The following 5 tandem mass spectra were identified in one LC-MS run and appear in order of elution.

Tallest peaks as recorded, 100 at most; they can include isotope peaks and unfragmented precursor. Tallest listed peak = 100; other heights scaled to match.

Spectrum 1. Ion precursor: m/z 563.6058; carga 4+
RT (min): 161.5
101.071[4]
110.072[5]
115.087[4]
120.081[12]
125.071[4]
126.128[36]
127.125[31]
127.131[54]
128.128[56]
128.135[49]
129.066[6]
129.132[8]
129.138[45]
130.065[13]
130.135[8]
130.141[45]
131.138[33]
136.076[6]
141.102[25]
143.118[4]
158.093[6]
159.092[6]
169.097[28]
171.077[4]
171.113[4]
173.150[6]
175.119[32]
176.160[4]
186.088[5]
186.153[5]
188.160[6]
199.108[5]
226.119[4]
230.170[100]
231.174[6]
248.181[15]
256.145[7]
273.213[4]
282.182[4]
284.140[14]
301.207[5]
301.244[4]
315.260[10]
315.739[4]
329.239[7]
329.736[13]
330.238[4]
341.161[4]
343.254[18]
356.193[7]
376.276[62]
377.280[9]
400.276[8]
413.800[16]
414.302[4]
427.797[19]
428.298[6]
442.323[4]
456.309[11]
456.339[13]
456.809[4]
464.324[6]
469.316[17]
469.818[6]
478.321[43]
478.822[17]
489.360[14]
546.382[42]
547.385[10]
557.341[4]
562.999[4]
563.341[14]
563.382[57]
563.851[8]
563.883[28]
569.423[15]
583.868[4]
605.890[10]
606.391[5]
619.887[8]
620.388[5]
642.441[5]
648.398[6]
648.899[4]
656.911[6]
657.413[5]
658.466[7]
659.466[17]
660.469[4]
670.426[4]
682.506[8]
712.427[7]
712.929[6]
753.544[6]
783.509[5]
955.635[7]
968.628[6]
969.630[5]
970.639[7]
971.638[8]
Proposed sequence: (+229.16)-AK(+229.16)PVTPWGQPALGIK(+229.16) as its M+1 isotope (99%)
Modifications: a TMT 6/10/11-plex tag on the N-terminus, a TMT 6/10/11-plex tag on K2 and a TMT 6/10/11-plex tag on K15 | Formula: C98[13C]12H179N22[15N]3O24 | Protein match: Large ribosomal subunit protein uL2c (rpl2, Q4G362) | Observed mass: 2250.394 Da (M+1 peak)
Labelled peaks:
230.170  whole tag
376.276  y1
128.128  reporter ion
127.131  reporter ion
128.135  reporter ion
129.138  reporter ion
130.141  reporter ion
478.321  b5++
546.382  y3
126.128  reporter ion
131.138  reporter ion
127.125  reporter ion
427.797  b4++
469.316  b5-H2O++
478.822  b5++ iso1
659.466  y4
489.360  y2
329.736  b2++
547.385  y3 iso1
377.280  y1 iso1
129.132  reporter ion
130.135  reporter ion
619.887  b7++
658.466  b2
712.427  b9++
955.635  b5
428.298  b4++ iso1
159.092  W immonium
712.929  b9++ iso1
231.174  whole tag iso1
469.818  b5-H2O++ iso1
648.398  b8++
301.207  b1
642.441  y4-NH3
620.388  b7++ iso1
660.469  y4 iso1
330.238  b2++ iso1
341.161  int PWG
273.213  a1
648.899  b8++ iso1
101.071  Q immonium
282.182  int PAL

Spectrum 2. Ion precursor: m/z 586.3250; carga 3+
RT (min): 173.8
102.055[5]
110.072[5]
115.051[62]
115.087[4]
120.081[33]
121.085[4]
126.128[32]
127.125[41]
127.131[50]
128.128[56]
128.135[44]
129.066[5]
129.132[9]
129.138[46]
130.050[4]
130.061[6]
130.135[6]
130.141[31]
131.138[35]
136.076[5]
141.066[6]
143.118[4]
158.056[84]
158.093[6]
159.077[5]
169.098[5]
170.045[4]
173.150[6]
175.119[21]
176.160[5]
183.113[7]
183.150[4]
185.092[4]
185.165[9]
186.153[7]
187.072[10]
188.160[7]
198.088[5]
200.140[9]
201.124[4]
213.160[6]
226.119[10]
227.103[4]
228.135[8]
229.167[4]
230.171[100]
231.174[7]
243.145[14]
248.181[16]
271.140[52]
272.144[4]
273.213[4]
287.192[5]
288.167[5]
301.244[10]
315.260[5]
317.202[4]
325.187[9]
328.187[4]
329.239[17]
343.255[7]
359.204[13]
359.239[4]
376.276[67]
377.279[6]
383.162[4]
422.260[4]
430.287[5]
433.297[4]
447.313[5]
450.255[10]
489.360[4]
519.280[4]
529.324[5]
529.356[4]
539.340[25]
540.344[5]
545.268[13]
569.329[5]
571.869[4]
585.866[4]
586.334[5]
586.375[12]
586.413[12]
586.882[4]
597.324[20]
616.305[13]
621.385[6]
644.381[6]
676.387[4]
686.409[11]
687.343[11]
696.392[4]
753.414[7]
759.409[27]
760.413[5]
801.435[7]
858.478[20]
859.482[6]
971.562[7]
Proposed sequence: (+229.16)-VTVDDVLVAAGEAP(+15.99)R (90%)
Modifications: a TMT 6/10/11-plex tag on the N-terminus and oxidation on P14 | Formula: C73[13C]4H130N19[15N]O26 | Protein match: Dihydrolipoamide acetyltransferase component of pyruvate dehydrogenase complex (EHUX00137_LOCUS40057, A0A7S3TKA3) | Observed mass: 1755.953 Da
Labelled peaks:
230.171  whole tag
128.128  reporter ion
271.140  y2-NH3
127.131  reporter ion
129.138  reporter ion
128.135  reporter ion
127.125  reporter ion
131.138  reporter ion
126.128  reporter ion
130.141  reporter ion
759.409  b5
175.119  y1
858.478  b6
329.239  b1
616.305  y6
359.204  y3
545.268  y5
687.343  y7
301.244  a1
450.255  y9++
129.132  reporter ion
971.562  b7
231.174  whole tag iso1
859.482  b6 iso1
130.135  reporter ion
644.381  b4
158.093  y1-NH3
760.413  b5 iso1
430.287  b2
136.076  y2-NH3++
288.167  y2
102.055  E immonium
328.187  int DVL
272.144  y2-NH3 iso1
529.356  b3

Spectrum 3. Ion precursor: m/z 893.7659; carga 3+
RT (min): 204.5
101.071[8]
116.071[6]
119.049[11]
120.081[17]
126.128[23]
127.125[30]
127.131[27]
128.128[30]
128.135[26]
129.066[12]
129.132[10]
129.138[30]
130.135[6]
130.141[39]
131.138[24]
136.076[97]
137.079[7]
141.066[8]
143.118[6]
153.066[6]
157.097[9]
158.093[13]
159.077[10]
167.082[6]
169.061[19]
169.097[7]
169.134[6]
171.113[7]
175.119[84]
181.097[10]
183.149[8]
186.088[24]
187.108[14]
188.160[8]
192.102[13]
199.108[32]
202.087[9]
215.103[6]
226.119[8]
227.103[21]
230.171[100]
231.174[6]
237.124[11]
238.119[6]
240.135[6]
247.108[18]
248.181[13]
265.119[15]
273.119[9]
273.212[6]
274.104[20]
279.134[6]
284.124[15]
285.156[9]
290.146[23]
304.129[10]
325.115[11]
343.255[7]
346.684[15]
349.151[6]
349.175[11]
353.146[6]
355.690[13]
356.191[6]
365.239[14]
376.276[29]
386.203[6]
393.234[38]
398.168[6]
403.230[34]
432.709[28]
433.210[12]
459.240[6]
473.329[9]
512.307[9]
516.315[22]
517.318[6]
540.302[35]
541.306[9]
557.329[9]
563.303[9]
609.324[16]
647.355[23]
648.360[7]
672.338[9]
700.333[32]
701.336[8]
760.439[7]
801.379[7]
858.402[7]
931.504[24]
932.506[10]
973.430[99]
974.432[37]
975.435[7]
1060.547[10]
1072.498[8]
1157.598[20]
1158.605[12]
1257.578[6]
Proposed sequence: (+229.16)-YFC(+57.02)TGDVGQYTPEGNLMIIDR as its M+1 isotope (99%)
Modifications: a TMT 6/10/11-plex tag on the N-terminus and carbamidomethylation on C3 | Formula: C115[13C]4H181N28[15N]O37S2 | Observed mass: 2678.276 Da (M+1 peak)
Labelled peaks:
230.171  whole tag
973.430  b6
136.076  Y immonium
175.119  y1
130.141  reporter ion
393.234  b1
974.432  b6 iso1
540.302  b2
403.230  y3
199.108  int TP
700.333  b3
128.128  reporter ion
127.125  reporter ion
129.138  reporter ion
127.131  reporter ion
128.135  reporter ion
186.088  int GQ
931.504  y8
131.138  reporter ion
290.146  y2
647.355  y5
126.128  reporter ion
516.315  y4
227.103  int PE
274.104  int TGD
1157.598  y10
247.108  int YT-H2O
120.081  F immonium
265.119  int YT
284.124  int PEG
187.108  int DV-CO
365.239  a1
158.093  y1-NH3
1158.605  y10 iso1
237.124  int YT-CO
159.077  int TG
181.097  int TP-H2O
1060.547  y9
932.506  y8 iso1
129.132  reporter ion
273.119  y2-NH3
672.338  a3
157.097  int VG
512.307  a2
541.306  b2 iso1
285.156  int VGQ
101.071  Q immonium
1072.498  b7
701.336  b3 iso1
141.066  int TG-H2O
137.079  Y immonium iso1
975.435  b6 iso2
648.360  y5 iso1
858.402  b5
801.379  b4
171.113  int TP-CO
760.439  y6
231.174  whole tag iso1
130.135  reporter ion
386.203  y3-NH3
517.318  y4 iso1
398.168  int PEGN
349.151  int GQY
215.103  int DV
1257.578  b9

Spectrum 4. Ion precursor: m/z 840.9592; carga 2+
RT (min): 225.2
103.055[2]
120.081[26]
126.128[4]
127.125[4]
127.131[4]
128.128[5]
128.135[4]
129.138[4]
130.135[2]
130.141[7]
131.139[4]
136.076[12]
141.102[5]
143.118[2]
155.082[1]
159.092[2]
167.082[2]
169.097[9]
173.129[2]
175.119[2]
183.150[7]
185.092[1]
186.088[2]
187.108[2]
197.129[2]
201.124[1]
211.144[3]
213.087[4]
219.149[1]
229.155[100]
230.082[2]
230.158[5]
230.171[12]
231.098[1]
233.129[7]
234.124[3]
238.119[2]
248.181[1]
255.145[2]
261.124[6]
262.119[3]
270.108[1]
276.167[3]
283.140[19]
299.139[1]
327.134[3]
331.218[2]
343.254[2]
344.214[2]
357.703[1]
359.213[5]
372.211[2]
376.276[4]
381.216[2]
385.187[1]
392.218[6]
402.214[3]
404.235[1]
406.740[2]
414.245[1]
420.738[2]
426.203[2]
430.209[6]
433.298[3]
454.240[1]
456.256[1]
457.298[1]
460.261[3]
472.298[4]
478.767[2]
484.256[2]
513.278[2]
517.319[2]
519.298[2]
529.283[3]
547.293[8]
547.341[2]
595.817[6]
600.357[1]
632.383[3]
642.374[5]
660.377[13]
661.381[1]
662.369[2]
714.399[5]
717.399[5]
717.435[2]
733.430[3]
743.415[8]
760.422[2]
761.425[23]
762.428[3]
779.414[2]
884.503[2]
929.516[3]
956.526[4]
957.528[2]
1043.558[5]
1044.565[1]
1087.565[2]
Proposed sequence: (+229.16)-ETSLTPANFVYPL (99%)
Modifications: a TMT 6/10/11-plex tag on the N-terminus | Formula: C76[13C]4H122N15[15N]O23 | Observed mass: 1679.904 Da | Peptide ends: one end was not made by the enzyme
Labelled peaks:
229.155  y2
120.081  F immonium
761.425  b5
283.140  int PAN
660.377  b4
230.171  whole tag
136.076  Y immonium
169.097  int PA
743.415  b5-H2O
547.293  b3
130.141  reporter ion
233.129  int YP-CO
392.218  y3
430.209  int PANF
261.124  int YP
359.213  b1
1043.558  b8
141.102  int PA-CO
230.158  y2 iso1
128.128  reporter ion
127.131  reporter ion
129.138  reporter ion
128.135  reporter ion
126.128  reporter ion
127.125  reporter ion
131.139  reporter ion
632.383  a4
762.428  b5 iso1
929.516  b7
460.261  b2
211.144  y2-H2O
733.430  a5
529.283  b3-H2O
262.119  int NF
234.124  int NF-CO
331.218  a1
130.135  reporter ion
186.088  int AN
173.129  int SL-CO
519.298  a3
201.124  int SL
661.381  b4 iso1
1044.565  b8 iso1

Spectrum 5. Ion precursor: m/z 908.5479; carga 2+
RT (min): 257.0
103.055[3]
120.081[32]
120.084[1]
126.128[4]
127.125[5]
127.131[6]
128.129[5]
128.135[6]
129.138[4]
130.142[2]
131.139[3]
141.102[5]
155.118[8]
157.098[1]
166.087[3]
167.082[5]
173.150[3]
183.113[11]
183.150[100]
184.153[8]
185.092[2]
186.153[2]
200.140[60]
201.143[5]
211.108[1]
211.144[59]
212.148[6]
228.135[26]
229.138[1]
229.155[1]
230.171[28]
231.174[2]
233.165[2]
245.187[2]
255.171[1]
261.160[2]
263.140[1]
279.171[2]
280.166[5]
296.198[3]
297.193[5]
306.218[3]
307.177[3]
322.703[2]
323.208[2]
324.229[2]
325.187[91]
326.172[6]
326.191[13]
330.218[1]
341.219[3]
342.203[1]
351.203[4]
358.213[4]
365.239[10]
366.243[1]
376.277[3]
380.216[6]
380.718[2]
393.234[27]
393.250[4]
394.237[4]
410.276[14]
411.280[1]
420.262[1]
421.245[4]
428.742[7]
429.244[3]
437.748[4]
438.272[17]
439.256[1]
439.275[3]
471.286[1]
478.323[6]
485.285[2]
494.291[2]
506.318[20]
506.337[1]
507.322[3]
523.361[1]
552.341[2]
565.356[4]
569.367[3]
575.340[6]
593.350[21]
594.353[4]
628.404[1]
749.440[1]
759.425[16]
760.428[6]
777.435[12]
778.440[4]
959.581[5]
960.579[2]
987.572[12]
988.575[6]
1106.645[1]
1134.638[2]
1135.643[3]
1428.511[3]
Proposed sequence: (+229.16)-YISPSPLFLPINIL (99%)
Modifications: a TMT 6/10/11-plex tag on the N-terminus | Formula: C87[13C]4H143N16[15N]O21 | Protein match: ATP synthase subunit a, chloroplastic (atpI, H9LTK6) | Observed mass: 1815.081 Da | Peptide ends: one end was not made by the enzyme
Labelled peaks:
325.187  int PIN
120.081  F immonium
230.171  whole tag
393.234  b1
593.350  b3
506.318  b2
438.272  int LPIN
759.425  b5-H2O
326.191  int PIN iso1
777.435  b5
987.572  b7
365.239  a1
478.323  a2
575.340  b3-H2O
988.575  b7 iso1
760.428  b5-H2O iso1
127.131  reporter ion
128.135  reporter ion
127.125  reporter ion
128.129  reporter ion
959.581  a7
358.213  int PLF
594.353  b3 iso1
565.356  a3
126.128  reporter ion
778.440  b5 iso1
394.237  b1 iso1
129.138  reporter ion
341.219  y3-H2O
1135.643  b8 iso1
131.139  reporter ion
507.322  b2 iso1
439.275  int LPIN iso1
569.367  y5
324.229  int LPI
1134.638  b8
552.341  y5-NH3
960.579  a7 iso1
130.142  reporter ion
245.187  y2
231.174  whole tag iso1
366.243  a1 iso1
749.440  a5
1106.645  a8
342.203  y3-NH3

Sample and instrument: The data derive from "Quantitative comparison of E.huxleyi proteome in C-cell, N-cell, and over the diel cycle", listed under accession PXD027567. The biological source of the sample is Emiliania huxleyi. Quantitative TMT proteomics of whole-cell Emiliania huxleyi proteome over a 24 hour light/dark cycle, and comparing calcifying C-cells with non-calcifying N-cells. The design samples time points across the diel cycle. Proteolytic enzyme: trypsin. Fragment spectra were generated by HCD and measured on Q Exactive HF.